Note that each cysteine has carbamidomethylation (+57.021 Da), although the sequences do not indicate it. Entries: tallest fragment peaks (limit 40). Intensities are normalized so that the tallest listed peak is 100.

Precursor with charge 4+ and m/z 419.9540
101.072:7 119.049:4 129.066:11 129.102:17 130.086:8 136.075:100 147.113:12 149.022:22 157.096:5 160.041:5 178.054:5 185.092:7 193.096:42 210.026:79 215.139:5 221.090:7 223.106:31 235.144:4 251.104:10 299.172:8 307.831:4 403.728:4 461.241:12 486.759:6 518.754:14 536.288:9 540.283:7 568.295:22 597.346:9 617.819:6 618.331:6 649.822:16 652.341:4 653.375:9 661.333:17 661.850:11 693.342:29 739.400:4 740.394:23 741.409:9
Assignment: AGYSYVDDRKDM(+15.99)LK (very strong, 99%)
Modifications: oxidation on M12
Elemental formula: C72H113N19O25S
Monoisotopic mass: 1675.7876 Da
Precursor error: -0.4 ppm
Intensity explained: 45%
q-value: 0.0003
From protein: Alkaline phosphatase 3 (phoB, P19405)
Fragment annotation: 136.08 [immonium Y], 693.34 [y11++], 568.30 [y9++], 129.10 [y1-H2O+], 649.82 [y10++], 518.75 [y8++], 461.24 [y7++], 147.11 [y1+], 129.07 [b2+], 536.29 [y9-CH4SO++], 130.09 [y1-NH3+], 101.07 [a2+], 486.76 [y8-CH4SO++], 617.82 [y10-CH4SO++], 307.83 [y7+++], 403.73 [y6++]

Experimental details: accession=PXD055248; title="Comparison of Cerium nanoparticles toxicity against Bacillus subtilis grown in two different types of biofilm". The sample was prepared from Bacillus subtilis. Recorded for this sample: strain: NCIB3610. The peptides result from digestion with trypsin. Measured on Q Exactive.